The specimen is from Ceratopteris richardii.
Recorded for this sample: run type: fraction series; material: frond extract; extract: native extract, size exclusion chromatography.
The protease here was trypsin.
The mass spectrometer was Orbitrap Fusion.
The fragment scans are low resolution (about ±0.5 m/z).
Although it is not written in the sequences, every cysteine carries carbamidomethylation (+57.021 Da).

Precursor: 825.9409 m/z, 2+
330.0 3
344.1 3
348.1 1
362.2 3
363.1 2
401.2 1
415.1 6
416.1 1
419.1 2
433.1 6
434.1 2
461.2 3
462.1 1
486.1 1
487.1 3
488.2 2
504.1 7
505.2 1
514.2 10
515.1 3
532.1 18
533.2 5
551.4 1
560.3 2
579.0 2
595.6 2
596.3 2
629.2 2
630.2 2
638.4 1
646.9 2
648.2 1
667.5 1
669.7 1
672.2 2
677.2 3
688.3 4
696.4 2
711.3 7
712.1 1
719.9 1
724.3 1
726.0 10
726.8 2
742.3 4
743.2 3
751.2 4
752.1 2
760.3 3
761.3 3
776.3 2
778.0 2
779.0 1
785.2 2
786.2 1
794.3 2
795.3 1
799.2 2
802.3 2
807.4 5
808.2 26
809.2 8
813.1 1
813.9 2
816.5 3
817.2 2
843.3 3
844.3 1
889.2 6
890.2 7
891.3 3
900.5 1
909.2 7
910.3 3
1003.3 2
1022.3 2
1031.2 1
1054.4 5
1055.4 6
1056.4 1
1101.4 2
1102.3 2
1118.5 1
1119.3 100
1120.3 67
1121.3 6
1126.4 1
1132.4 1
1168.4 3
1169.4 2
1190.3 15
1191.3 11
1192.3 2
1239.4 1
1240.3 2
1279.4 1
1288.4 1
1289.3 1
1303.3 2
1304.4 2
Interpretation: VTFLAPLTGPQYSEK (0.99)
Mass error: +0.5 ppm
Explained intensity: 65%
Order not fixed by the main ion series: V1-T2, F3-L4, P6-L7, P10-K15
Fragment assignments: 1119.3 -> y10; 1120.3 -> y10 isotope; 808.2 -> y7; 532.1 -> b5; 1190.3 -> y11; 1191.3 -> y11 isotope; 514.2 -> b5-18; 726.0 -> y13^2; 809.2 -> y7 isotope; 504.1 -> a5; 909.2 -> y8; 433.1 -> a4; 533.2 -> b5 isotope; 751.2 -> y6; 742.3 -> b7; 910.3 -> y8 isotope; 843.3 -> b8; 461.2 -> b4; 330.0 -> b3-18; 752.1 -> y6 isotope; 1101.4 -> y10-18; 1102.3 -> y10-18 isotope; 844.3 -> b8 isotope; 462.1 -> b4 isotope